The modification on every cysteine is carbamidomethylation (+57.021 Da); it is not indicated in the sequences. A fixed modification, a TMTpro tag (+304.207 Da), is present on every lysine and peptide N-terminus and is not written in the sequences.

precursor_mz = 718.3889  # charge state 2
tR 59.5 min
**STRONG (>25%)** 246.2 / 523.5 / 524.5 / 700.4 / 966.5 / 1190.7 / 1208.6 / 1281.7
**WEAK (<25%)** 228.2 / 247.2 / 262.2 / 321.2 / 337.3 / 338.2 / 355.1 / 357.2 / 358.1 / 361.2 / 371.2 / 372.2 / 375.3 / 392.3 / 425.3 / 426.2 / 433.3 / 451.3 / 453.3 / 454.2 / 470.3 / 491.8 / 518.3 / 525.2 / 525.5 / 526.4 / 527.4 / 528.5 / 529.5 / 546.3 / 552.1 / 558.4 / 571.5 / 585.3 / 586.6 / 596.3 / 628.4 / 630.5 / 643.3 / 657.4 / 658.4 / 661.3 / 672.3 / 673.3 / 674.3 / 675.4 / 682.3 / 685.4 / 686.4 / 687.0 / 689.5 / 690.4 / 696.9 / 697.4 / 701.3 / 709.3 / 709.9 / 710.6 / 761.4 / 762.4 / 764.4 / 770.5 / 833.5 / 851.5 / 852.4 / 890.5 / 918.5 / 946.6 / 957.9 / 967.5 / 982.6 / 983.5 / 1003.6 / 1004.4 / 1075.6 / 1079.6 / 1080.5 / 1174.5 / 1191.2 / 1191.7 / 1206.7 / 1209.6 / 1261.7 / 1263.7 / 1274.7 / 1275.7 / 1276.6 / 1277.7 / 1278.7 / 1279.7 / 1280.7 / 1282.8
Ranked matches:
  QLESAIEDAR (prob. 0.99)
Modified residues: only the fixed ones; Chemical formula: C54[13C]7H103N15[15N]2O22; Monoisotopic mass: 1434.7639 Da; Mass error: -0.5 ppm; Explained intensity: 29%; Cleavages seen: 9 of 9; Protein: Outer dense fiber protein 2 (ODF2, Q5BJF6); Taxon: Homo sapiens; Observed mass: 1434.763 Da; Order not fixed by the main ion series: none
Fragment matches:
246.2,y2
361.2,y3
674.3,y6
761.4,y7
890.5,y8
1003.6,y9
433.3,b1
546.3,b2
675.4,b3
833.5,b5
946.6,b6
1075.6,b7
1190.7,b8
1261.7,b9
228.2,y2-H2O
585.3,y5-H2O
528.5,b2-H2O
658.4,b3-NH3
518.3,a2
709.3,p-H2O^2
1004.4,y9 isotope

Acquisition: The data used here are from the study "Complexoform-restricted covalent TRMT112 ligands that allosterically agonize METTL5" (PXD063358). Species of origin: Homo sapiens. Conditions of this sample: strain: Ramos; material: cells; extract: streptavidin enrichment of probe-labelled proteins (protein-directed ABPP); method: TMT multiplex, MS3, Orbitrap; multiplexed conditions: DMSO or competitors FWG-1A, FWG-1B, FWG-2A, FWG-2B (50 µM, 3 h) followed by alkyne probes FWG-3A, FWG-3B, FWG-4A, FWG-4B (10 µM, 1 h); fraction: 03. Protease for the digest: trypsin. Dissociation method: CID. The fragment scans are low resolution (about ±0.5 m/z).